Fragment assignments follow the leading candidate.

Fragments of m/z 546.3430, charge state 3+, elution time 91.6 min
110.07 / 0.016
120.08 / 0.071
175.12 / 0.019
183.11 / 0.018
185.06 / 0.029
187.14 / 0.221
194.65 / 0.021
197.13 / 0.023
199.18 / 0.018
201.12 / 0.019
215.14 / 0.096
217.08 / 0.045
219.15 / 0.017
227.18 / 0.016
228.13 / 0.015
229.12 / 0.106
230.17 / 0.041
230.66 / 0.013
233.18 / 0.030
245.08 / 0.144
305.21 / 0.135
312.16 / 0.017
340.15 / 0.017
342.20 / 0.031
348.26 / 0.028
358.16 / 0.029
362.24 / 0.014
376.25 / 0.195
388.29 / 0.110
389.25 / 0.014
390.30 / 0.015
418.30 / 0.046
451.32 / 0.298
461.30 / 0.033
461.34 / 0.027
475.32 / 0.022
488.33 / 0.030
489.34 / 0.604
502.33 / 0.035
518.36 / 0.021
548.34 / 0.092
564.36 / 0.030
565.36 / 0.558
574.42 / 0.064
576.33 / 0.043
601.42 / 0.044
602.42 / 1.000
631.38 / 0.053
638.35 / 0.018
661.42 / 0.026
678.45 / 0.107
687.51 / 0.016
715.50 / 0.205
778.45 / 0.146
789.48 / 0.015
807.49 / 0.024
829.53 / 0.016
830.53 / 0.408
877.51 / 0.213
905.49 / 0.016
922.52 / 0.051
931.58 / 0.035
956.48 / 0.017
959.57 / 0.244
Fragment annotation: 199.18 (int(LL-CO)) | 201.12 (int(ID-CO)) | 217.08 (int(DE-CO)) | 227.18 (int(LL)) | 228.13 (int(LN)) | 229.12 (int(ID)) | 245.08 (int(DE)) | 305.21 (tag ion) | 340.15 (int(IDE-H2O)) | 342.20 (int(LID)) | 348.26 (a1) | 358.16 (int(IDE)) | 376.25 (b1) | 451.32 (y1) | 461.34 (a2) | 489.34 (b2) | 548.34 (y2-NH3) | 565.36 (y2) | 574.42 (a3) | 602.42 (b3) | 661.42 (y3-NH3) | 678.45 (y3) | 687.51 (a4) | 715.50 (b4) | 789.48 (y4-H2O) | 807.49 (y4) | 830.53 (b5) | 905.49 (y5-NH3) | 922.52 (y5) | 931.58 (a6) | 959.57 (b6)
First choice: (tmtpro)-ALLIDELNK(tmtpro)
ID confidence: 99%
Chemical formula: C62[13C]14H131N13[15N]4O21
Theoretical neutral mass: 1636.0057 Da
Precursor mass error: +0.9 ppm
Residues whose order the peaks leave open: none

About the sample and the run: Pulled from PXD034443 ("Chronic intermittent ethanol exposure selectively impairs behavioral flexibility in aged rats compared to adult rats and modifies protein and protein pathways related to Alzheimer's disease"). Source species: Rattus norvegicus. Sample conditions: material: hippocampus; time: young adult (8 weeks old at start); tmt mix: ethanol gavage and water gavage rats; fraction: 7. Peptides were produced with trypsin as the protease. Instrument = Q Exactive HF.